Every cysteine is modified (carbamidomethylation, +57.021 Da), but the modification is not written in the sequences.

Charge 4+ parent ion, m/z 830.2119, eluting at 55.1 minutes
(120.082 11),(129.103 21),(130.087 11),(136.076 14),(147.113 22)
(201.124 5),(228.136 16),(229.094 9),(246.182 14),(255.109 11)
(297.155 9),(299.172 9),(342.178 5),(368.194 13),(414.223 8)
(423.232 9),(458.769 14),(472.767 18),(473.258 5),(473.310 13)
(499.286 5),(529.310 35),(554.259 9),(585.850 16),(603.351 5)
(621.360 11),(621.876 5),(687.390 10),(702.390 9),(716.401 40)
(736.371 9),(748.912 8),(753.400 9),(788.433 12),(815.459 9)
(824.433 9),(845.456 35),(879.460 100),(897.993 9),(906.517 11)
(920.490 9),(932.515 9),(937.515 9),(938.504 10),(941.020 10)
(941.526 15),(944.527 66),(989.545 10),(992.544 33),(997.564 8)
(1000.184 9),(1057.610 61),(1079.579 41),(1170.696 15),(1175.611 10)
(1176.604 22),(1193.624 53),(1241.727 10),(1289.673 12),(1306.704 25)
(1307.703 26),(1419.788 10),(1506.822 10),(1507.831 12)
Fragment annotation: y1 147.113, y2 246.182, y4 473.310, y6 716.401, y7 879.460, y8 992.544, y9 1079.579, y10 1193.624, y11 1306.704, y12 1419.788, y13 1506.822, b6 687.390, b7 788.433, b8 845.456, b8^2+ 423.232, b9 944.527, b9^2+ 472.767, b10 1057.610, b10^2+ 529.310, b11 1170.696, b11^2+ 585.850, b12 1241.727, b18^2+ 906.517, y1-H2O 129.103, y1-NH3 130.087, y10-H2O 1175.611, y11-NH3 1289.673, y25-NH3^2+ 1307.703, b8-H2O^2+ 414.223, b15-NH3^2+ 748.912, b18-NH3^2+ 897.993, b19-H2O^2+ 941.020, b20-H2O^2+ 997.564, internal SI 201.124, internal LN 228.136, internal LAN 299.172, immonium Y 136.076, b19-H2O^2+ isotope 941.526, y13 isotope 1507.831
Peptide call: NKLAM[Oxidation]LTGVLLANGTLNASILNSLYNENLVK (prob. 98%)
PTMs: oxidation on M5 | Formula: C146H249N39O46S | Calculated monoisotopic mass: 3316.8065 Da | Explained intensity: 78% | Bond coverage: 18 of 30 | Species: Homo sapiens | Neutral mass: 3316.818 Da | Order not fixed by the main ion series: N1-L6, N13-A18, N26-E27, N28-L29

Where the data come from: Species of origin: Homo sapiens. The proteins were cleaved with trypsin. Precursor fragmentation: HCD.